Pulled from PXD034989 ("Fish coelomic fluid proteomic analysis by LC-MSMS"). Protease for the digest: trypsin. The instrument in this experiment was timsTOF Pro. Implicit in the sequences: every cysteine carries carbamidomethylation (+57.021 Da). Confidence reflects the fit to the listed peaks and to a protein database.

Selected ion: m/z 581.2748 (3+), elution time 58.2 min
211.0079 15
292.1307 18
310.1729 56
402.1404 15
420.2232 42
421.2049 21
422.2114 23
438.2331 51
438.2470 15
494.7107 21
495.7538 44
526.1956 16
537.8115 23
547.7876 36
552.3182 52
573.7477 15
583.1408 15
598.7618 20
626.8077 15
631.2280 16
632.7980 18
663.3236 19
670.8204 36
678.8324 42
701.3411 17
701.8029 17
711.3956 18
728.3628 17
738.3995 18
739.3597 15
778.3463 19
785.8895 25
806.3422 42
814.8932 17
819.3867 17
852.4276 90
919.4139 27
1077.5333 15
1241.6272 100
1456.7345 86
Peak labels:
ion	m/z
y2	310.1729
y3-H2O	420.2232
y3-NH3	421.2049
y3	438.2331
b9-NH3^2	494.7107
y8^2	547.7876
b6-NH3	631.2280
y10^2	678.8324
y11^2	728.3628
y6	852.4276
y8-NH3	1077.5333
y9	1241.6272
Top hit: DGNVDFNKDWIQYK (confidence 99%)
Elemental formula: C79H112N20O25; Explained intensity: 43%; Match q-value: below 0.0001; Precursor neutral mass: 1740.803 Da; Order not shown by the fragments: D1-N3, N7-K8, D9-I11, Y13-K14